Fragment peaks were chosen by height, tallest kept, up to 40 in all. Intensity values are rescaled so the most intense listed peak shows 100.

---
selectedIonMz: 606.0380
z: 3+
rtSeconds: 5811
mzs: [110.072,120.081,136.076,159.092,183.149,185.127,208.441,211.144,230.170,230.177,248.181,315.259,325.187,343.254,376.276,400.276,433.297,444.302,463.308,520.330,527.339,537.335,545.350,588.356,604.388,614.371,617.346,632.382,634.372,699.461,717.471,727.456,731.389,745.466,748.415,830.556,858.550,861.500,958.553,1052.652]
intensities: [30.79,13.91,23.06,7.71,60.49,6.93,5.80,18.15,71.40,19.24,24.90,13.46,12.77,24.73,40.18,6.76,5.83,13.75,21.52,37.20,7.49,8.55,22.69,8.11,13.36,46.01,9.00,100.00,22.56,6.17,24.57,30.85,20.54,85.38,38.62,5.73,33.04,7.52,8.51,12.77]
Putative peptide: (+229.16)-ITTSLLPINNGSK(+229.16)
Confidence in the match: 99%
Modified residues: a TMT 6/10/11-plex tag on the N-terminus and a TMT 6/10/11-plex tag on K13
Mass error: +2.8 ppm
Matched intensity: 81%
Bond coverage: 12 of 12
Species: Homo sapiens
Stretches of unproven order: none
Interpreted peaks: 376.276 [y1], 463.308 [y2], 520.330 [y3], 634.372 [y4], 748.415 [y5], 861.500 [y6], 958.553 [y7], 343.254 [b1], 444.302 [b2], 545.350 [b3], 632.382 [b4], 745.466 [b5], 858.550 [b6], 617.346 [y4-17], 731.389 [y5-17], 527.339 [b3-18], 614.371 [b4-18], 727.456 [b5-18], 315.259 [a1], 604.388 [a4], 717.471 [a5], 830.556 [a6], 183.149 [internal-LP-28], 211.144 [internal-LP], 325.187 [internal-PIN], 230.170 [cleaved tag]

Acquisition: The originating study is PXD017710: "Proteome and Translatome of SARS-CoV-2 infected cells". Sample organism: Homo sapiens. Digestion was done with trypsin. The peptide ions were fragmented by HCD; the mass spectrometer was Q Exactive HF.